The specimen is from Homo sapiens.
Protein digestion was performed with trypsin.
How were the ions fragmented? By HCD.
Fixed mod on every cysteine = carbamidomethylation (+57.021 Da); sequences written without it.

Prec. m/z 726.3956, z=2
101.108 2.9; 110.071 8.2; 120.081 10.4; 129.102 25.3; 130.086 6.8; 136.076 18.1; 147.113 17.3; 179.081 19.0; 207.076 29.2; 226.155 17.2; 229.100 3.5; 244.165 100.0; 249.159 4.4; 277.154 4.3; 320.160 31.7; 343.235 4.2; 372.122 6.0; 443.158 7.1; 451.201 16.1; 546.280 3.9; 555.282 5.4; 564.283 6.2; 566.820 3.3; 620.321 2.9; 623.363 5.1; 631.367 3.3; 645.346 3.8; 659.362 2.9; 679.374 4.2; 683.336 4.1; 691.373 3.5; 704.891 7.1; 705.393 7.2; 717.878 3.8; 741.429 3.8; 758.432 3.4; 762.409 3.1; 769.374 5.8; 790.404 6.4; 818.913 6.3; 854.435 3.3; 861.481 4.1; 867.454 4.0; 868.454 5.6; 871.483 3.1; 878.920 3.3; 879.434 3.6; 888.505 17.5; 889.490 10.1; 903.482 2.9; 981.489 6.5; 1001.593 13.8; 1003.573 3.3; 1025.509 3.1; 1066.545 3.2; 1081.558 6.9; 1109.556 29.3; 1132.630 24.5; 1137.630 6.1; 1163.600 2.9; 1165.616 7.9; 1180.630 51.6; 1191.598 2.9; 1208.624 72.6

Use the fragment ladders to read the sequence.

Neutral mass 1450.777 Da (precursor m/z 726.3956, 2+).

Starting from water plus a proton (19.018), the y series reads from the C-terminus:
y1 147.113: +128.095 = K
y2 244.165: +97.052 = P
y3 343.235: +99.070 = V
y(n) 888.505: +545.270 = a gap, left open
y(n) 1001.593: +113.088 = L/I
y(n) 1132.630: +131.037 = M
From the end of the y ladder to the whole peptide (MH+): 319.15 = tentatively R + Y, order unknown

b series (read from the N-terminus; start 1.007, a proton):
b1 207.076: +206.069 = Y with the terminal +43.01
b2 320.160: +113.084 = L/I
b3 451.201: +131.041 = M
b4 564.283: +113.082 = L/I
b6 867.454: +303.171 = tentatively F + R, order unknown
b7 981.489: +114.035 = N
b8 1109.556: +128.067 = Q
b9 1208.624: +99.068 = V
From the last b ion to the whole peptide (MH+, less water): 225.15 = tentatively K + P, order unknown

The steps fix [Carbamyl]-YLML(303.171 Da)NQVPK, where a mass stands for residues that they leave open. Any L could be I.

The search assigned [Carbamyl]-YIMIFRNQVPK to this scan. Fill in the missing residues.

303.171 Da is FR, whose residues add up to 303.170.
The peptide's calculated mass is 1450.775 Da.

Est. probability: 99%
Peak identities:
101.108: immonium K
120.081: immonium F
129.102: y_1-H2O+
130.086: y_1-NH3+
136.076: immonium Y
147.113: y_1+
179.081: a_1+
207.076: b_1+
226.155: y_2-H2O+
244.165: y_2+
320.160: b_2+
343.235: y_3+
451.201: b_3+
546.280: b_4-H2O+
555.282: b_8++
564.283: b_4+
566.820: y_9++
623.363: y_10++
717.878: precursor-NH3++
867.454: b_6+
871.483: y_7-NH3+
888.505: y_7+
981.489: b_7+
1001.593: y_8+
1081.558: a_8+
1109.556: b_8+
1132.630: y_9+
1180.630: a_9+
1191.598: b_9-NH3+
1208.624: b_9+